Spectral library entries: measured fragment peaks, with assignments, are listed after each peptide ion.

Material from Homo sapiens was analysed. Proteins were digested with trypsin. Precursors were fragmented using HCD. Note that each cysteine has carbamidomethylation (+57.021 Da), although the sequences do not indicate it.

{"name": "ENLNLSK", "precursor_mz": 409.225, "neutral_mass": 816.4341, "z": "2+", "data": [[129.053, 5], [129.103, 34, "y1-H2O+"], [130.087, 15, "y1-NH3+"], [147.114, 36, "y1+"], [149.024, 100], [167.034, 14], [181.061, 15], [185.166, 8], [200.140, 6, "int. NL-CO"], [209.057, 7], [216.135, 11, "y2-H2O+"], [226.083, 32, "b2-H2O+"], [227.066, 5, "b2-NH3+"], [228.135, 30, "int. NL"], [234.146, 68, "y2+"], [239.091, 11], [239.163, 9], [244.093, 7, "b2+"], [253.142, 31], [276.781, 6], [294.146, 30], [295.283, 6], [302.147, 9], [311.171, 24], [339.169, 11, "b3-H2O+"], [347.230, 40, "y3+"], [357.931, 8], [362.806, 24], [383.191, 6], [391.162, 12], [393.213, 10], [436.184, 10], [444.188, 6], [444.249, 22, "y4-NH3+"], [461.274, 55, "y4+"], [462.047, 6], [574.359, 35, "y5+"], [605.324, 13], [688.422, 6], [699.368, 10]]}
Reliability: confident, 99%

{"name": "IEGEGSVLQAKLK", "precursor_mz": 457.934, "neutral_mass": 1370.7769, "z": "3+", "data": [[129.103, 30, "y1-H2O+"], [130.087, 13, "y1-NH3+"], [136.076, 11], [147.113, 23, "y1+"], [159.077, 11, "int. EG-CO"], [187.072, 16, "int. EG"], [197.129, 13], [199.181, 17], [201.088, 11], [204.135, 19], [215.139, 100, "a2+"], [227.176, 10], [243.134, 57, "b2+"], [244.094, 10, "int. GEG"], [260.198, 21, "y2+"], [272.173, 30], [288.204, 11], [317.219, 11], [385.042, 17], [388.293, 10, "y3+"], [445.213, 11], [551.325, 14], [552.324, 19], [558.299, 10], [559.301, 12], [561.302, 11], [565.335, 15, "y11++"], [570.361, 14, "y5-NH3+"], [587.391, 30, "y5+"], [618.342, 10], [630.344, 10], [631.334, 10], [654.314, 8, "b7-H2O+"], [680.359, 12], [681.367, 13], [687.384, 12], [700.474, 41, "y6+"], [752.400, 10], [799.543, 13, "y7+"], [943.599, 11, "y9+"]]}
Reliability: confident, 99%

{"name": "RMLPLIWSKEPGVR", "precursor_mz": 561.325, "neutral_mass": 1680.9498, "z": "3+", "data": [[110.072, 8], [120.081, 30], [129.102, 24], [130.065, 21], [132.081, 12], [136.076, 7], [159.092, 100, "immonium W"], [166.086, 7], [170.060, 9], [171.149, 9], [175.119, 8, "y1+"], [199.180, 23, "int. LI-CO"], [216.135, 7, "int. SK"], [227.175, 10, "int. LI"], [249.647, 8, "b4++"], [258.162, 8], [276.134, 6], [401.232, 16, "b3+"], [428.262, 46, "y4+"], [479.759, 11, "y8++"], [480.261, 12, "y8++ 13C"], [486.260, 7], [490.293, 11], [557.303, 20, "y5+"], [583.373, 7, "a5+"], [611.370, 43, "b5+"], [621.334, 8], [622.328, 6], [685.408, 14], [696.463, 14, "a6+"], [709.346, 11], [724.454, 44, "b6+"], [737.347, 6], [745.870, 8], [772.430, 35, "y7+"], [821.516, 6], [896.461, 12], [910.536, 8, "b7+"], [958.511, 30, "y8+"], [997.564, 6, "b8+"]]}
Reliability: confident, 99%

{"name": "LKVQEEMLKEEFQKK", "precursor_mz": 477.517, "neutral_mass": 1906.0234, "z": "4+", "data": [[120.082, 13, "immonium F"], [129.103, 100, "y1-H2O+"], [147.114, 12, "y1+"], [159.066, 25], [228.136, 5], [241.070, 18], [242.188, 12, "b2+"], [257.065, 36], [259.070, 42], [259.094, 5], [331.191, 4, "y5-H2O++"], [370.127, 5], [404.258, 4], [407.681, 12], [468.764, 6, "y7++"], [473.014, 5, "precursor-H2O++++"], [473.260, 5, "precursor-NH3++++"], [474.247, 5], [495.836, 6], [517.264, 4], [525.305, 20, "y8++"], [590.835, 21, "y9++"], [591.325, 24], [592.985, 18], [598.659, 24, "y14+++"], [598.994, 30, "y14+++ 13C"], [646.348, 6, "y10-H2O++"], [647.337, 4], [655.346, 7, "y10++"], [679.385, 5, "y5+"], [710.862, 5, "y11-H2O++"], [711.366, 6, "y11-NH3++"], [719.419, 6], [719.871, 31, "y11++"], [757.379, 5], [775.390, 15, "y12-NH3++"], [783.899, 7, "y12++"], [784.404, 13], [808.425, 25, "y6+"], [833.429, 4, "y13++"]]}
Reliability: confident, 99%